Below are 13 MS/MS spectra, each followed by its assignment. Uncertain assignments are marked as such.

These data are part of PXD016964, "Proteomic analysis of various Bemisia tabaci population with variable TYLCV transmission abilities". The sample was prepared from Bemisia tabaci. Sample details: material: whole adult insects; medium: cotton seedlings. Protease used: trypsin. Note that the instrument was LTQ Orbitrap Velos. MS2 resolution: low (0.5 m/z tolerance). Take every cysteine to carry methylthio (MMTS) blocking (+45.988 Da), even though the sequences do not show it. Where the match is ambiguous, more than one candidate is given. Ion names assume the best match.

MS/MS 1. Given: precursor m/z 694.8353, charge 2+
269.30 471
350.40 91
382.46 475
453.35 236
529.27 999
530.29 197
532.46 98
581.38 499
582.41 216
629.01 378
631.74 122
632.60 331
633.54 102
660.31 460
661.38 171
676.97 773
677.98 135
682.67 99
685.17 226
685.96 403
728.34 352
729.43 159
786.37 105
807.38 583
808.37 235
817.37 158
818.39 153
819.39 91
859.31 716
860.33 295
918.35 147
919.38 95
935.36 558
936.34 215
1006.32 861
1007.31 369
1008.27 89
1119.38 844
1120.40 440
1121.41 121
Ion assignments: 529.27 (y(5)); 660.31 (y(6)); 807.38 (y(7)); 935.36 (y(8)); 1006.32 (y(9)); 1119.38 (y(10)); 629.01 (y(11)(2+)); 269.30 (b(2)); 453.35 (b(4)); 581.38 (b(5)); 728.34 (b(6)); 859.31 (b(7)); 918.35 (y(8)-NH3); 685.17 (precursor-H2O(2+)); 530.29 (y(5) isotope); 582.41 (b(5) isotope); 661.38 (y(6) isotope); 729.43 (b(6) isotope); 808.37 (y(7) isotope); 860.33 (b(7) isotope); 919.38 (y(8)-NH3 isotope); 936.34 (y(8) isotope); 1007.31 (y(9) isotope); 1120.40 (y(10) isotope)
Candidate sequences: {"MHLAQFMPGAER with an M+1 precursor": "high"}
Modifications: none
Monoisotopic mass: 1386.6537 Da
Bonds covered: 7 of 11
Protein: Pseudouridine-5'-phosphatase (BEMITA_LOCUS11758, A0A9P0AJV4)
Neutral mass: 1387.656 Da (M+1 peak)

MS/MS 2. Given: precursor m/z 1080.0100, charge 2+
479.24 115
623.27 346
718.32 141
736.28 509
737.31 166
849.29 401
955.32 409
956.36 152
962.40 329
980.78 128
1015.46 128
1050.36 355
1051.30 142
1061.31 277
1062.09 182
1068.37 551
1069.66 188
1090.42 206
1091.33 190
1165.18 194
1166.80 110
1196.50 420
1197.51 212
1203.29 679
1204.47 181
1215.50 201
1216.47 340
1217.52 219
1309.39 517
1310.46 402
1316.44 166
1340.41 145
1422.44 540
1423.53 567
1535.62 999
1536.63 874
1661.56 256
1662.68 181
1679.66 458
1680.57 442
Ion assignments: 623.27 (y(6)); 736.28 (y(7)); 849.29 (y(8)); 962.40 (y(9)); 1090.42 (y(10)); 1203.29 (y(11)); 1316.44 (y(12)); 1661.56 (y(15)); 955.32 (b(8)); 1068.37 (b(9)); 1196.50 (b(10)); 1309.39 (b(11)); 1422.44 (b(12)); 1535.62 (b(13)); 1679.66 (b(15)); 718.32 (y(7)-H2O); 1050.36 (b(9)-H2O); 479.24 (y(4) or b(4)-H2O); 737.31 (y(7) isotope); 956.36 (b(8) isotope); 1051.30 (b(9)-H2O isotope); 1197.51 (b(10) isotope); 1204.47 (y(11) isotope); 1310.46 (b(11) isotope); 1423.53 (b(12) isotope); 1536.63 (b(13) isotope); 1680.57 (b(15) isotope)
Candidate sequences: {"GYFETDEIIQLLLGSSEDE with an M+1 precursor": "high"}
Modifications: none
Monoisotopic mass: 2157.0001 Da
Bonds covered: 9 of 18
Protein: EF-hand domain-containing protein (BEMITA_LOCUS13021, A0A9P0FA61)
Neutral mass: 2158.005 Da (M+1 peak)

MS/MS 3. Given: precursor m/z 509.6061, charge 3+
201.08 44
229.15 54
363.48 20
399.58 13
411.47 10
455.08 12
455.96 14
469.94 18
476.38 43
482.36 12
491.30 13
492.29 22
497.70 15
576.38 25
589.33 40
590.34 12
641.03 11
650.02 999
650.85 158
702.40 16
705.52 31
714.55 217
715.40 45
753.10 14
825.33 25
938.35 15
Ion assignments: 476.38 (y(4)); 589.33 (y(5)); 702.40 (y(6)); 576.38 (y(10)(2+)); 650.02 (y(11)(2+)); 714.55 (y(12)(2+)); 229.15 (b(2)); 825.33 (b(7)); 705.52 (y(12)-H2O(2+)); 201.08 (a(2)); 590.34 (y(5) isotope)
Candidate sequences: {"VEFQDALLLLSEK and a sodium ion in place of a proton (+21.982 Da), position not fixed by the fragments": "fairly high"}
Protein: Heat shock protein 60 (BEMITA_LOCUS8461, A0A7S5HG04)
Neutral mass: 1525.796 Da

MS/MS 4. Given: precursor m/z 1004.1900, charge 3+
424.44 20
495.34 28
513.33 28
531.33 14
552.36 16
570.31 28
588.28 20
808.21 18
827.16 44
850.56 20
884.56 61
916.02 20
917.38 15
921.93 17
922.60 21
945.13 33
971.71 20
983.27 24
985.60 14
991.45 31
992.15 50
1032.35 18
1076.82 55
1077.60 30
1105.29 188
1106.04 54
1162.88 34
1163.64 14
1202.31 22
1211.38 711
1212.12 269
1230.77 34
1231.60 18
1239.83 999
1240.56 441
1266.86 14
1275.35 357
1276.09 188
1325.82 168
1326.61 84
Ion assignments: 1076.82 (y(18)(2+)); 1105.29 (y(19)(2+)); 1162.88 (y(20)(2+)); 1211.38 (y(21)(2+)); 1239.83 (y(22)(2+)); 1275.35 (y(23)(2+)); 1325.82 (y(24)(2+)); 588.28 (b(7)); 1240.56 (y(10)-H2O); 1202.31 (y(21)-H2O(2+)); 1230.77 (y(22)-H2O(2+)); 513.33 (b(6)-H2O); 570.31 (b(7)-H2O)
Candidate sequences: {"SASLTAGPDGPILLQDITLIDELTHFDR with an M+2 precursor": "fairly high"}
Modifications: none
Monoisotopic mass: 3007.5502 Da
Bonds covered: 7 of 27
Protein: Catalase (BEMITA_LOCUS2859, A0A9P0F0B0)
Neutral mass: 3009.548 Da (M+2 peak)

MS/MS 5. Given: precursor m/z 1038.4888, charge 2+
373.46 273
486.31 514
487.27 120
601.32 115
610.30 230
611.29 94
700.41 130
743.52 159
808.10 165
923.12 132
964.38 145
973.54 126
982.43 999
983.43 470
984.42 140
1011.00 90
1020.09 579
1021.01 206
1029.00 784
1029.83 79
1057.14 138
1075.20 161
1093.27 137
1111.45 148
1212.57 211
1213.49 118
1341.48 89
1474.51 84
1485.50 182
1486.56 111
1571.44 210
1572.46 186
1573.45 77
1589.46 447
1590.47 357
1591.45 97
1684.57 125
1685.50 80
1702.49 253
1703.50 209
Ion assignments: 486.31 (y(4)); 601.32 (y(5)); 700.41 (y(6)); 982.43 (y(9)); 1111.45 (y(10)); 1212.57 (y(11)); 1341.48 (y(12)); 1485.50 (y(14)); 743.52 (y(14)(2+)); 808.10 (y(15)(2+)); 923.12 (y(17)(2+)); 973.54 (y(18)(2+)); 1093.27 (b(10)); 1474.51 (b(14)); 1589.46 (b(15)); 1702.49 (b(16)); 1075.20 (b(10)-H2O); 1571.44 (b(15)-H2O); 1684.57 (b(16)-H2O); 964.38 (b(9) or y(9)-H2O); 1029.00 (precursor-H2O(2+)); 487.27 (y(4) isotope); 983.43 (y(9) isotope); 1213.49 (y(11) isotope); 1486.56 (y(14) isotope); 1572.46 (b(15)-H2O isotope); 1590.47 (b(15) isotope); 1685.50 (b(16)-H2O isotope); 1703.50 (b(16) isotope)
Candidate sequences: {"ETTEEGSETEPGKVDLPEK with an M+1 precursor": "high"}
Modifications: none
Monoisotopic mass: 2073.9590 Da
Bonds covered: 12 of 18
Protein: RCC1-like domain-containing protein (BEMITA_LOCUS8059, A0A9P0G296)
Neutral mass: 2074.963 Da (M+1 peak)

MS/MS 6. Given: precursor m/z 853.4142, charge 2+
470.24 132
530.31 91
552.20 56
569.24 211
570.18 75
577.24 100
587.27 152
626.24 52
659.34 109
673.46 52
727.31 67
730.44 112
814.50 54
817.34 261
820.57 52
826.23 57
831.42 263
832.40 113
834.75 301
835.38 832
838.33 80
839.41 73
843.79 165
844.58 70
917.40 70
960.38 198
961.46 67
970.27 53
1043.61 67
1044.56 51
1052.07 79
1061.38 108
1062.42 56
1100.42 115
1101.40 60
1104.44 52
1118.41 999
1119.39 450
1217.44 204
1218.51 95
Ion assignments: 530.31 (y(4)); 659.34 (y(5)); 730.44 (y(6)); 831.42 (y(7)); 960.38 (y(8)); 1061.38 (y(9)); 1118.41 (y(10)); 1217.44 (y(11)); 673.46 (y(12)(2+)); 587.27 (b(5)); 814.50 (y(7)-NH3); 1043.61 (y(9)-H2O); 1100.42 (y(10)-H2O); 470.24 (b(4)-H2O); 569.24 (b(5)-H2O); 626.24 (b(6)-H2O); 727.31 (b(7)-H2O); 843.79 (precursor-H2O(2+)); 832.40 (y(7) isotope); 961.46 (y(8) isotope); 1062.42 (y(9) isotope); 1101.40 (y(10)-H2O isotope); 1119.39 (y(10) isotope); 1218.51 (y(11) isotope)
Candidate sequences: {"ETEQVGTETAEELLR with an M+1 precursor": "high"}
Modifications: none
Monoisotopic mass: 1703.8214 Da
Bonds covered: 9 of 14
Protein: t-SNARE coiled-coil homology domain-containing protein (BEMITA_LOCUS4863, A0A9P0A786)
Neutral mass: 1704.814 Da (M+1 peak)

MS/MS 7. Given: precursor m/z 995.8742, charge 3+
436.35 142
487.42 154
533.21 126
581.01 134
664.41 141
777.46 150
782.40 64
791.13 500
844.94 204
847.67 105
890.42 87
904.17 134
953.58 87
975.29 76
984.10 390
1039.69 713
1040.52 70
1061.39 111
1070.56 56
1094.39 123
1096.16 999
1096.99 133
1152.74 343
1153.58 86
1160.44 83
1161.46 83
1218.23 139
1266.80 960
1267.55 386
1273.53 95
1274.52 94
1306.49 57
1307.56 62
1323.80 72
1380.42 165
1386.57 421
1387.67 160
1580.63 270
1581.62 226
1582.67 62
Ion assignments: 487.42 (y(4)); 1070.56 (y(9)); 1580.63 (y(14)); 791.13 (y(14)(2+)); 847.67 (y(15)(2+)); 904.17 (y(16)(2+)); 953.58 (y(17)(2+)); 1039.69 (y(19)(2+)); 1096.16 (y(20)(2+)); 1152.74 (y(21)(2+)); 1218.23 (y(22)(2+)); 1266.80 (y(23)(2+)); 844.94 (y(23)(3+)); 1323.80 (y(24)(2+)); 1380.42 (y(25)(2+)); 436.35 (b(4)-NH3); 533.21 (b(5)-NH3); 664.41 (b(6)-NH3); 777.46 (b(7)-NH3); 890.42 (b(8)-NH3); 1161.46 (b(11)-NH3); 1581.62 (y(14) isotope)
Candidate sequences: {"QPLNPMIIGDVLLPANLDLNLQDPDKK with an M+1 precursor": "high"}
Modifications: none
Monoisotopic mass: 2983.6052 Da
Bonds covered: 13 of 26
Protein: Saposin (BEMITA_LOCUS640, A0A9N9ZWN8)
Neutral mass: 2984.601 Da (M+1 peak)

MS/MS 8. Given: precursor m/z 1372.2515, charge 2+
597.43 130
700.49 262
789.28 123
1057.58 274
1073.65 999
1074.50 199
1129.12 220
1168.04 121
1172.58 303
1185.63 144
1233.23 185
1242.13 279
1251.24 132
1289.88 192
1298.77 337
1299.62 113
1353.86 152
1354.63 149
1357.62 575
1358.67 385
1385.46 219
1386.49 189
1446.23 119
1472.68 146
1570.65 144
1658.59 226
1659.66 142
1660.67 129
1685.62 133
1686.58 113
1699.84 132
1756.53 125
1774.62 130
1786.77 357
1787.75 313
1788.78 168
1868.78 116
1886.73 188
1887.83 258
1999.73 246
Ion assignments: 700.49 (y(6)); 1057.58 (y(9)); 1172.58 (y(10)); 1357.62 (y(12)); 1472.68 (y(13)); 1658.59 (y(14)); 1786.77 (y(15)); 1073.65 (y(18)(2+)); 1251.24 (y(21)(2+)); 597.43 (b(5)); 1385.46 (b(11)); 1570.65 (b(13)); 1685.62 (b(14)); 1298.77 (b(22)(2+)); 1129.12 (b(19)(2+) or y(19)-H2O(2+)); 1185.63 (b(20)(2+) or y(20)-H2O(2+)); 1242.13 (b(21)(2+) or y(21)-H2O(2+)); 1358.67 (y(12) isotope); 1386.49 (b(11) isotope); 1659.66 (y(14) isotope); 1686.58 (b(14) isotope); 1787.75 (y(15) isotope)
Candidate sequences: {"LQLLEPFDKWDGKDLEDLTILIK with an M+1 precursor": "high"}
Modifications: none
Monoisotopic mass: 2741.4891 Da
Bonds covered: 10 of 22
Neutral mass: 2742.488 Da (M+1 peak)

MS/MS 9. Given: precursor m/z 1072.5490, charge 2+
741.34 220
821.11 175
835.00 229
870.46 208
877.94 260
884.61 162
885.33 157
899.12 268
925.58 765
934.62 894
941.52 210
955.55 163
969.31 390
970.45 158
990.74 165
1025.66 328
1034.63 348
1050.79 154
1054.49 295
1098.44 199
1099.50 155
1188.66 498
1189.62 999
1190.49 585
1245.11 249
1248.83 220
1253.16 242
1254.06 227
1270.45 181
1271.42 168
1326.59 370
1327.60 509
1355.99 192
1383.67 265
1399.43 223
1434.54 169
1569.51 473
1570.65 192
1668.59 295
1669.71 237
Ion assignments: 741.34 (b(7)); 870.46 (b(8)); 969.31 (b(9)); 1098.44 (b(10)); 1270.45 (b(12)); 1399.43 (b(13)); 1569.51 (b(15)); 1668.59 (b(16)); 835.00 (b(16)(2+)); 934.62 (b(18)(2+)); 1034.63 (b(20)(2+)); 970.45 (b(9) isotope); 1099.50 (b(10) isotope); 1271.42 (b(12) isotope); 1570.65 (b(15) isotope); 1669.71 (b(16) isotope)
Candidate sequences: {"ERAEAAIEVETAEAVVQAISG with an M+1 precursor": "high"}
Modifications: none
Monoisotopic mass: 2142.0804 Da
Bonds covered: 10 of 20
Protein: F-ATPase delta subunit (BEMITA_LOCUS11406, A0A9P0AJM8)
Neutral mass: 2143.083 Da (M+1 peak)

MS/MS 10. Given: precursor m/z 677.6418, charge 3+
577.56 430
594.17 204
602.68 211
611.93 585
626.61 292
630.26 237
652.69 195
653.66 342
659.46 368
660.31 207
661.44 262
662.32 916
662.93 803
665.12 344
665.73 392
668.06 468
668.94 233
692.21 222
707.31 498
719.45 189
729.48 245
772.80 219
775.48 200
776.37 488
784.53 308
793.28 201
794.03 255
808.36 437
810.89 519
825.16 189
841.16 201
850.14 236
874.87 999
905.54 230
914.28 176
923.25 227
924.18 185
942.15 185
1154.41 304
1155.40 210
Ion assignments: 776.37 (y(7)); 923.25 (y(8)); 611.93 (y(11)(2+)); 662.32 (y(12)(2+)); 793.28 (y(14)(2+)); 850.14 (y(15)(2+)); 914.28 (y(16)(2+)); 594.17 (b(5)); 707.31 (b(6)); 808.36 (b(7)); 905.54 (y(8)-H2O or y(16)-H2O(2+))
Candidate sequences: {"AMEICLTGNQFTAQEAEK with an M+1 precursor": "fairly high"}
Modifications: only the fixed ones
Monoisotopic mass: 2028.8955 Da
Bonds covered: 8 of 17
Protein: Probable enoyl-CoA hydratase, mitochondrial (BEMITA_LOCUS11625, A0A9P0AK08)
Neutral mass: 2029.904 Da (M+1 peak)

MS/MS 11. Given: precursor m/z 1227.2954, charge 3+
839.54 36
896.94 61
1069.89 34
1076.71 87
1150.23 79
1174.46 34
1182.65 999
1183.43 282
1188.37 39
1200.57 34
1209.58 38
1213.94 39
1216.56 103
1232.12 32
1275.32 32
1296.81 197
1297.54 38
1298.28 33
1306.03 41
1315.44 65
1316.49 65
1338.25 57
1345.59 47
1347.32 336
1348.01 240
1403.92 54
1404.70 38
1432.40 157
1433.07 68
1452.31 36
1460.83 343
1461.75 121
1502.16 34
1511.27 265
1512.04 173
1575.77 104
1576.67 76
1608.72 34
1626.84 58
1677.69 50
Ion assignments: 1216.56 (y(11)); 1345.59 (y(12)); 1677.69 (y(15)); 839.54 (y(15)(2+)); 896.94 (y(16)(2+)); 1076.71 (y(19)(2+)); 1182.65 (y(21)(2+)); 1296.81 (y(23)(2+)); 1347.32 (y(24)(2+)); 1403.92 (y(25)(2+)); 1432.40 (y(26)(2+)); 1460.83 (y(27)(2+)); 1511.27 (y(28)(2+)); 1575.77 (y(29)(2+)); 1200.57 (b(12)); 1315.44 (b(13)); 1232.12 (b(23)(2+)); 1502.16 (y(28)-H2O(2+)); 1297.54 (b(13)-H2O); 1316.49 (b(13) isotope)
Candidate sequences: {"VDVNTETGGLTLDPDFLVDFGKEPNGPILAHEIR with an M+1 precursor": "fairly high"}
Modifications: none
Monoisotopic mass: 3677.8577 Da
Bonds covered: 14 of 33
Protein: Methanethiol oxidase (BEMITA_LOCUS7486, A0A9P0AC30)
Neutral mass: 3678.864 Da (M+1 peak)

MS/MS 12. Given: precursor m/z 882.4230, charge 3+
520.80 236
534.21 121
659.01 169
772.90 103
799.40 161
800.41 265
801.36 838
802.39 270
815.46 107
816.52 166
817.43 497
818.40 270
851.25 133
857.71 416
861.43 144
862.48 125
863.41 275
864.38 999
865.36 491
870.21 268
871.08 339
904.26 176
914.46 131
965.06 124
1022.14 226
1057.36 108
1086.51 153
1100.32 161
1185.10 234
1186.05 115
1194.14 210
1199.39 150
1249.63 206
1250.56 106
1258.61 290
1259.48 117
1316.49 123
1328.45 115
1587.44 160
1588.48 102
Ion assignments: 534.21 (y(4)); 801.36 (y(7)); 1057.36 (y(9)); 1316.49 (y(12)); 659.01 (y(12)(2+)); 772.90 (y(14)(2+)); 871.08 (y(16)(2+)); 914.46 (y(17)(2+)); 965.06 (y(18)(2+)); 1022.14 (y(19)(2+)); 1086.51 (y(20)(2+)); 1194.14 (y(22)(2+)); 1258.61 (y(23)(2+)); 817.43 (b(7)); 904.26 (b(8)); 1100.32 (b(10)); 1199.39 (b(11)); 1328.45 (b(12)); 1587.44 (b(15)); 1185.10 (b(22)(2+) or y(22)-H2O(2+)); 1249.63 (b(23)(2+) or y(23)-H2O(2+)); 802.39 (y(7) isotope); 818.40 (b(7) isotope); 1588.48 (b(15) isotope)
Candidate sequences: {"KENTENTSPVVESGDQKPAVEEEK with an M+1 precursor": "high"}
Modifications: none
Monoisotopic mass: 2643.2511 Da
Bonds covered: 13 of 23
Protein: Uncharacterized protein (BEMITA_LOCUS6962, A0A9P0A784)
Neutral mass: 2644.247 Da (M+1 peak)

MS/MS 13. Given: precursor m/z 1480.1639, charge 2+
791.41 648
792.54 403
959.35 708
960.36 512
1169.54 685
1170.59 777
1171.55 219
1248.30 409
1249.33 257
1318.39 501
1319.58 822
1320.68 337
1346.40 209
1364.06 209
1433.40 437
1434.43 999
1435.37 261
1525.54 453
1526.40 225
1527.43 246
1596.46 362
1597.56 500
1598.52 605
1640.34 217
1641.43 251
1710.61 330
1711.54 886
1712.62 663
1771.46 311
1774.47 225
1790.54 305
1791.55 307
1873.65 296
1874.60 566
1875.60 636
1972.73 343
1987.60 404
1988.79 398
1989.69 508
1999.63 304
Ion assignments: 791.41 (y(6)); 959.35 (y(8)); 1169.54 (y(10)); 1318.39 (y(11)); 1433.40 (y(12)); 1596.46 (y(13)); 1710.61 (y(14)); 1873.65 (y(15)); 1987.60 (y(16)); 1248.30 (b(10)); 1525.54 (b(12)); 1640.34 (b(13)); 1999.63 (b(16)); 1771.46 (b(14)-H2O); 792.54 (y(6) isotope); 960.36 (y(8) isotope); 1249.33 (b(10) isotope); 1526.40 (b(12) isotope); 1641.43 (b(13) isotope); 1988.79 (y(16) isotope)
Candidate sequences: {"AYIESLMYNYNYDCPLPATYPWPK with an M+1 precursor": "medium", "AYIESLMYN(deam)YNYDCPLPATYPWPK": "very low", "AYIESLMYNYN(deam)YDCPLPATYPWPK": "very low"}
Protein: Malic enzyme (BEMITA_LOCUS8305, A0A9P0C904)
Neutral mass: 2958.313 Da (M+1 peak)